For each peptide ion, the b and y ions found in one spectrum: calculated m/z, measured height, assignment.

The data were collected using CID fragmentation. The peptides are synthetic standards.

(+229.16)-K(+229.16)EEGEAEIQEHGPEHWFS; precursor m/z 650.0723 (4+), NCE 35
720.36:100 (b15+++)
587.43:42 (b1)
580.31:19 (b11+++)
674.68:17 (b14+++)
782.39:14 (b16+++)
801.42:10 (b10++)
616.33:7 (b7++)
631.66:5 (b13+++)
599.31:4 (b12+++)
627.94:4 (y16+++)
736.90:4 (b9++)
516.29:2 (b5++)
576.26:2 (y4)
584.93:2 (y15+++)
672.87:2 (b8++)
705.30:2 (y5)
802.35:2 (y6)
859.37:2 (y7)
869.95:2 (b11++)
898.46:2 (b12++)
253.12:1 (y2)
423.26:1 (b3++)
551.81:1 (b6++)
1011.51:1 (b14++)

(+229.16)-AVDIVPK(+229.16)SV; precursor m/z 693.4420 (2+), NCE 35
659.43:100 (y4)
515.30:95 (b3)
871.58:63 (y6)
727.46:53 (b5)
628.39:33 (b4)
591.39:28 (b7++)
758.50:23 (y5)
986.61:19 (y7)
301.21:15 (b1)
634.90:14 (b8++)
1085.68:13 (y8)
400.28:11 (b2)
562.38:3 (y3)

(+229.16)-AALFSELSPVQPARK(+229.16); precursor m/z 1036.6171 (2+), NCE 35
848.47:100 (b6)
1111.68:76 (y8)
961.56:67 (b7)
700.47:65 (y4)
1024.65:61 (y7)
1440.84:61 (y11)
1048.59:57 (b8)
1224.76:43 (y9)
632.40:41 (b4)
1587.91:41 (y12)
485.33:39 (b3)
1372.77:35 (b11)
1353.81:26 (y10)
376.28:24 (y1)
372.24:22 (b2)
719.43:20 (b5)
886.52:20 (y14++)
1772.03:20 (y14)
828.53:17 (y5)
1696.96:17 (b14)
1700.99:17 (y13)
794.46:11 (y12++)
1244.71:11 (b10)
612.88:9 (y9++)
851.00:9 (y13++)
927.59:9 (y6)
301.21:7 (b1)
512.83:4 (y7++)
532.38:4 (y2)
603.41:4 (y3)
677.41:4 (y10++)
720.92:4 (y11++)
556.34:2 (y8++)
1145.64:2 (b9)
1540.86:2 (b13)

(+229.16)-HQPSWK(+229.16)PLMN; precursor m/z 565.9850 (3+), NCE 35
611.86:100 (b6++)
474.24:40 (y4)
248.15:34 (b2++)
509.29:26 (y6++)
716.93:13 (b8++)
495.29:12 (b2)
552.81:12 (y7++)
660.38:10 (b7++)
782.45:9 (b9++)
601.33:7 (y8++)
264.10:4 (y2)
340.19:4 (b4++)
367.23:4 (b1)
433.23:4 (b5++)
679.37:4 (b4)
831.50:3 (y5)
377.19:1 (y3)
665.36:1 (y9++)
1017.58:1 (y6)

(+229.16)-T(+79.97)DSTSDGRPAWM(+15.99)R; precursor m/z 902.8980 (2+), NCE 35
889.45:100 (y7)
916.35:63 (b6)
832.42:40 (y6)
1279.58:22 (y11)
526.21:21 (b2)
676.32:20 (y5)
801.32:17 (b5)
697.81:12 (y12++)
640.30:11 (y11++)
1129.47:9 (b8)
1394.61:6 (y12)
411.18:4 (b1)
613.24:4 (b3)
815.84:4 (b12++)
1004.47:4 (y8)
714.29:3 (b4)
1192.55:3 (y10)
445.23:2 (y7++)
508.23:2 (y3)
1091.51:2 (y9)
1297.56:2 (b10)
1630.68:2 (b12)
546.26:1 (y9++)
649.28:1 (b10++)
973.37:1 (b7)

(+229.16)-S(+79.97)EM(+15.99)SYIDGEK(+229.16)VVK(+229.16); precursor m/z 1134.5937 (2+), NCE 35
1117.73:100 (y6)
1151.45:27 (b7)
376.28:23 (y1)
1036.43:22 (b6)
931.67:13 (y4)
936.51:8 (y12++)
946.96:8 (b12++)
475.34:7 (y2)
1232.76:7 (y7)
559.37:5 (y6++)
574.41:4 (y3)
1345.85:4 (y8)
1892.91:4 (b12)
673.25:3 (b3)
760.28:3 (b4)
1337.52:3 (b9)
871.99:2 (y11++)
923.34:2 (b5)
1060.71:2 (y5)
1508.91:2 (y9)
1595.94:2 (y10)
1793.84:2 (b11)
397.17:1 (b1)
526.21:1 (b2)
847.89:1 (b10++)
897.43:1 (b11++)
1872.02:1 (y12)

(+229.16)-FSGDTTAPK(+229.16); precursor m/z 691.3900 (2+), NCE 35
636.32:100 (b4)
473.33:90 (y2)
746.46:68 (y5)
909.45:43 (b7)
838.41:22 (b6)
1005.54:20 (y8)
544.37:16 (y3)
377.24:15 (b1)
376.28:14 (y1)
645.41:10 (y4)
918.51:10 (y7)
737.37:9 (b5)
1006.50:9 (b8)
464.27:8 (b2)
521.29:4 (b3)
861.49:4 (y6)

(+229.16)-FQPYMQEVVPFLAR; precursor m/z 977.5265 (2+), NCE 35
1449.76:100 (y12)
603.36:46 (y5)
1352.70:43 (y11)
505.30:33 (b2)
1351.69:29 (b9)
506.31:25 (y4)
377.24:24 (b1)
801.50:19 (y7)
930.54:18 (y8)
1252.62:17 (b8)
1058.60:14 (y9)
702.43:13 (y6)
896.45:13 (b5)
1153.55:11 (b7)
1189.64:11 (y10)
765.41:10 (b4)
1577.81:8 (y13)
1024.51:6 (b6)
725.38:4 (y12++)
1595.81:4 (b11)
1779.93:3 (b13)
602.35:2 (b3)
676.86:2 (y11++)
789.41:2 (y13++)
359.24:1 (y3)
401.25:1 (y7++)
1708.90:1 (b12)

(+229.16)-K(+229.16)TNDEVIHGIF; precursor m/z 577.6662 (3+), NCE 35
629.87:100 (b7++)
523.80:58 (b5++)
698.40:38 (b8++)
459.28:29 (b4++)
726.91:21 (b9++)
473.25:12 (y4)

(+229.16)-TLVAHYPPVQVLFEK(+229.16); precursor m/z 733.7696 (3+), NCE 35
643.39:100 (y9++)
914.53:63 (b6)
717.92:49 (b11++)
774.46:33 (b12++)
376.28:31 (y1)
668.38:29 (b10++)
652.39:27 (y3)
751.47:24 (b5)
724.92:20 (y10++)
765.47:19 (y4)
614.41:17 (b4)
604.36:15 (b9++)
505.32:14 (y2)
912.52:12 (b14++)
864.54:11 (y5)
457.77:10 (b6++)
506.29:9 (b7++)
1285.77:9 (y9)
992.60:7 (y6)
848.00:6 (b13++)
1188.72:6 (y8)
543.37:5 (b3)
444.30:3 (b2)
594.86:3 (y8++)
554.82:2 (b8++)
828.97:2 (y12++)
1091.67:2 (y7)
331.22:1 (b1)
546.34:1 (y7++)
793.45:1 (y11++)
935.05:1 (y14++)
1011.58:1 (b7)
1207.70:1 (b9)

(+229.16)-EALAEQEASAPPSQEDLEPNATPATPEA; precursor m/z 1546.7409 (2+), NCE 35
1863.86:100 (y18)
1229.62:94 (b10)
968.47:36 (y10)
585.29:18 (y6)
1158.58:15 (b9)
1071.55:13 (b8)
1000.51:11 (b7)
1995.97:8 (b17)
1934.90:7 (y19)
1210.59:6 (y12)
871.42:5 (y9)
1097.51:5 (y11)
743.41:4 (b5)
543.33:3 (b3)
686.34:3 (y7)
1767.86:3 (b15)
1454.66:2 (y14)
1510.76:2 (b13)
1638.82:2 (b14)
614.37:1 (b4)
1325.62:1 (y13)
1326.67:1 (b11)
1882.89:1 (b16)

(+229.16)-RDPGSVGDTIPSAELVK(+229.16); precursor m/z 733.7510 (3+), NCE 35
972.59:100 (y7)
507.26:85 (b8++)
614.33:72 (b10++)
557.79:46 (b9++)
475.34:30 (y2)
806.41:30 (b14++)
501.30:27 (b2)
1227.65:27 (b10)
486.80:26 (y7++)
376.28:25 (y1)
588.43:21 (y3)
717.47:17 (y4)
862.95:17 (b15++)
1186.72:17 (y9)
849.98:16 (y15++)
788.51:11 (y5)
875.54:11 (y6)
912.49:8 (b16++)
706.37:7 (b12++)
662.86:5 (b11++)
742.40:5 (b5)
1013.52:5 (b8)
1114.57:5 (b9)
841.47:4 (b6)
898.49:3 (b7)
1085.68:3 (y8)
386.27:2 (b1)
543.34:2 (y8++)
238.18:1 (y2++)
328.19:1 (b4++)
371.71:1 (b5++)
421.24:1 (b6++)
449.75:1 (b7++)
593.87:1 (y9++)
598.35:1 (b3)
655.37:1 (b4)

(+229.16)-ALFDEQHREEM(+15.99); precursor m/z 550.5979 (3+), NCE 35
676.39:100 (b4)
742.87:95 (b10++)
414.29:61 (b2)
805.43:39 (b5)
487.70:37 (y7++)
717.30:37 (y5)
678.35:32 (b9++)
580.24:27 (y4)
535.78:22 (b7++)
359.15:20 (y5++)
561.36:17 (b3)
613.83:17 (b8++)
933.49:17 (b6)
423.18:10 (y6++)
166.05:5 (y1)
675.29:5 (y10++)
845.36:5 (y6)
301.21:2 (b1)
424.14:2 (y3)